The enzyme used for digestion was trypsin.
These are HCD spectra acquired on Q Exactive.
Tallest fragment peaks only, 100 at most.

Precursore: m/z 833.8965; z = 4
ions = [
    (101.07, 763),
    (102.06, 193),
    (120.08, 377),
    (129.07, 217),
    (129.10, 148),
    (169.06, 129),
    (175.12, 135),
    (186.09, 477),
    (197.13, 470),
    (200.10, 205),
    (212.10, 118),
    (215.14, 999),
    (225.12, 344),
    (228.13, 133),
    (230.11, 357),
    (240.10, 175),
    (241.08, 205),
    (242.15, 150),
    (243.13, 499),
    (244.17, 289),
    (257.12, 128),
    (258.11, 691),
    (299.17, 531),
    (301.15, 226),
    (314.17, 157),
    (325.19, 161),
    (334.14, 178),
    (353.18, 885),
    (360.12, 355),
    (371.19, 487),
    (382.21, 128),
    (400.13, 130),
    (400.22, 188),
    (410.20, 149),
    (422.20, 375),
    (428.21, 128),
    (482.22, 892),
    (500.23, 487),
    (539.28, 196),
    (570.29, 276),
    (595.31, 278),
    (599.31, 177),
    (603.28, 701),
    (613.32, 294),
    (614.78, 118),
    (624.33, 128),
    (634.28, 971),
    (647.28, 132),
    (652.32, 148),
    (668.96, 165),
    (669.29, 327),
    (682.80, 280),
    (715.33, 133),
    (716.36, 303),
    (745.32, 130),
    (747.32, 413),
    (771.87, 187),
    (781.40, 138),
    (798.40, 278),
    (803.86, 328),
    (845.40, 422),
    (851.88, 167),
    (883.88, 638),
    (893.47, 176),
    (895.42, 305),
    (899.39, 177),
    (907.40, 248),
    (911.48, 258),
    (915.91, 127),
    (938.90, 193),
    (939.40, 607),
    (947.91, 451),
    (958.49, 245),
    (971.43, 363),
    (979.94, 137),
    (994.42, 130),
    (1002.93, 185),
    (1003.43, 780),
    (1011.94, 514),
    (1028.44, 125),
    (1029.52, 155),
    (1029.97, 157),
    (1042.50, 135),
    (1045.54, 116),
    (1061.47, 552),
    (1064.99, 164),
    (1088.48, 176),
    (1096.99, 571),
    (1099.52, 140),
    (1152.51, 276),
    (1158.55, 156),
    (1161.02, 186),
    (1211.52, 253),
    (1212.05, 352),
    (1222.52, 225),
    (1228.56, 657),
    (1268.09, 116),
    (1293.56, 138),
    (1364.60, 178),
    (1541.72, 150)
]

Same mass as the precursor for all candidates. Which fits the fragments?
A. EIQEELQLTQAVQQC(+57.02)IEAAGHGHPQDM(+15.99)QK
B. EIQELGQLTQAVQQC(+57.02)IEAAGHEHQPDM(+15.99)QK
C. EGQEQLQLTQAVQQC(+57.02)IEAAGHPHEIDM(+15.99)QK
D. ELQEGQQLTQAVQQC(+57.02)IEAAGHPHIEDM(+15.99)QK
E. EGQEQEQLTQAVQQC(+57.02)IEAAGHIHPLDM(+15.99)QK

The answer is B. Matched b and y ions per candidate: 5 for A, 24 for B, 1 for C, 4 for D and 1 for E.

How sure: 0.99
Fragment ions:
| m/z | ion |
|---|---|
| 101.07 | Q immonium |
| 102.06 | a1+ |
| 129.07 | internal AG |
| 129.10 | y1-H2O+ |
| 186.09 | internal GQ |
| 200.10 | internal QA |
| 212.10 | internal TQ-H2O |
| 215.14 | a2+ |
| 225.12 | b2-H2O+ |
| 228.13 | internal VQ |
| 230.11 | internal TQ |
| 240.10 | internal QE-H2O |
| 242.15 | internal IQ |
| 243.13 | b2+ |
| 257.12 | internal QQ |
| 258.11 | internal QE |
| 299.17 | internal LGQ |
| 301.15 | internal TQA |
| 314.17 | internal IEA |
| 353.18 | b3-H2O+ |
| 360.12 | internal PDM(+15.99) |
| 371.19 | b3+ |
| 400.22 | internal GQLT |
| 422.20 | y3+ |
| 428.21 | internal QELG |
| 482.22 | b4-H2O+ |
| 500.23 | b4+ |
| 570.29 | y5-CH4SO+ |
| 595.31 | b5-H2O+ |
| 613.32 | b5+ |
| 634.28 | y5+ |
| 647.28 | y11++ |
| 682.80 | y12++ |
| 715.33 | y13-CH4SO++ |
| 745.32 | y6-NH3+ |
| 747.32 | y13++ |
| 771.87 | y14-CH4SO++ |
| 798.40 | b7+ |
| 803.86 | y14++ |
| 851.88 | y15-CH4SO++ |
| 883.88 | y15++ |
| 893.47 | b8-H2O+ |
| 899.39 | y7+ |
| 911.48 | b8+ |
| 915.91 | y16-CH4SO++ |
| 938.90 | y16-H2O++ |
| 939.40 | y16-NH3++ |
| 947.91 | y16++ |
| 979.94 | y17-CH4SO++ |
| 1002.93 | y17-H2O++ |
| 1003.43 | y17-NH3++ |
| 1011.94 | y17++ |
| 1028.44 | y8+ |
| 1061.47 | y18++ |
| 1064.99 | y19-CH4SO++ |
| 1088.48 | y19-NH3++ |
| 1096.99 | y19++ |
| 1152.51 | y20-NH3++ |
| 1161.02 | y20++ |
| 1222.52 | y10+ |
| 1268.09 | y22++ |
| 1293.56 | y11+ |
| 1364.60 | y12+ |
Probably mixed in: IREYFGEFGEIEAIELPM(+15.99)DPK [z=3] - y2+ 244.17, y5+ 603.28, y6+ 716.36, y7+ 845.40, b7+ 895.42, y8+ 958.49, y9+ 1029.52, b8+ 1042.50, b9+ 1099.52, b10+ 1228.56, b13+ 1541.72